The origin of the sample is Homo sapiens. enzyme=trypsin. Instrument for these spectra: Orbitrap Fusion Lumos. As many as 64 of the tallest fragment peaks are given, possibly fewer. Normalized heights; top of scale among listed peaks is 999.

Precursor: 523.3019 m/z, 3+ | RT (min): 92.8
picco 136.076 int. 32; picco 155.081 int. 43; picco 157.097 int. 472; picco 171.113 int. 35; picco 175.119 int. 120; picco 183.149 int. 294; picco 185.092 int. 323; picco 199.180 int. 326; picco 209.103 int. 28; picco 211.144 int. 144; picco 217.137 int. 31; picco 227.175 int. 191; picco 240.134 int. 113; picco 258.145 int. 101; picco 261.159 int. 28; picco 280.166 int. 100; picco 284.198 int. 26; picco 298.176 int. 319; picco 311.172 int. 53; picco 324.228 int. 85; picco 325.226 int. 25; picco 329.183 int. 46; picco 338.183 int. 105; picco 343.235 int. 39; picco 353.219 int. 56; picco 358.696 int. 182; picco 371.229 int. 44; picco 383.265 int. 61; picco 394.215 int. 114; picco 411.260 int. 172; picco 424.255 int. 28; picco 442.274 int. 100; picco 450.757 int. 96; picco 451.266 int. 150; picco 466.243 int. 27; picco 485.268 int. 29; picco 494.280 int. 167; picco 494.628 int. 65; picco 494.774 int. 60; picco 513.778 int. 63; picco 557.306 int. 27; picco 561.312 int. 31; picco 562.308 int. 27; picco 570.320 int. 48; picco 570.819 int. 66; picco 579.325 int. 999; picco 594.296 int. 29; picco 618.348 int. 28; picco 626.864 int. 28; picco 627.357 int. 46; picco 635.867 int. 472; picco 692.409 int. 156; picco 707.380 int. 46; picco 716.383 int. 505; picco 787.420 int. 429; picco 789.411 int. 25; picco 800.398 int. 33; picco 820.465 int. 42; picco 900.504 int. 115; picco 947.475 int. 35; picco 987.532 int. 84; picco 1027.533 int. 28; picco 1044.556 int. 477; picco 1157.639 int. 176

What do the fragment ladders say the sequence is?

Precursor m/z 523.3019 at 3+ works out to 1566.884 Da neutral mass.

y ladder, starting at 19.018 for water plus a proton, read from the C-terminus:
y1 175.119: +156.101 = R
y2 338.183: +163.064 = Y
y3 451.266: +113.083 = L/I
y4 579.325: +128.059 = Q
y5 716.383: +137.058 = H
y6 787.420: +71.037 = A
y7 900.504: +113.084 = L/I
y8 987.532: +87.028 = S
y9 1044.556: +57.024 = G
y10 1157.639: +113.083 = L/I
Subtracting the last y ion from MH+: 410.25 = an open gap

Stepping through the b ions from the N-terminus, beginning from a proton (1.007):
b2 185.092: +184.085 = perhaps P + S (order unknown)
b3 298.176: +113.084 = L/I
b4 411.260: +113.084 = L/I

These singly charged ions give only part of the sequence: (184.085 Da)LLLGSLAHQLYR. L = Leu or Ile.

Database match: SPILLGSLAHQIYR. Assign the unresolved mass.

184.085: SP, 184.085 by calculation
The whole peptide comes to 1566.888 Da, against 1566.884 measured.

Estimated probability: 99%
Labelled peaks:
* 136.076 = immonium Y
* 157.097 = a(2)
* 171.113 = LG internal
* 175.119 = y(1)
* 183.149 = PI-CO internal
* 185.092 = b(2)
* 199.180 = IL-CO internal
* 209.103 = AH internal
* 211.144 = PI internal
* 227.175 = IL internal
* 240.134 = LGS-H2O internal
* 258.145 = LGS internal
* 280.166 = b(3)-H2O
* 284.198 = LLG internal
* 298.176 = b(3)
* 324.228 = PIL internal
* 329.183 = GSLA internal
* 338.183 = y(2)
* 358.696 = y(5)²⁺
* 371.229 = LLGS internal
* 383.265 = a(4)
* 394.215 = y(6)²⁺
* 411.260 = b(4)
* 450.757 = y(7)²⁺
* 451.266 = y(3)
* 485.268 = y(8)-H2O²⁺
* 513.778 = y(9)-H2O²⁺
* 561.312 = y(4)-H2O
* 570.320 = y(10)-H2O²⁺
* 570.819 = y(10)-H2O²⁺ M+1
* 579.325 = y(4)
* 626.864 = y(11)-H2O²⁺
* 627.357 = y(11)-NH3²⁺
* 635.867 = y(11)²⁺
* 692.409 = y(12)²⁺
* 716.383 = y(5)
* 787.420 = y(6)
* 900.504 = y(7)
* 987.532 = y(8)
* 1027.533 = y(9)-NH3
* 1044.556 = y(9)
* 1157.639 = y(10)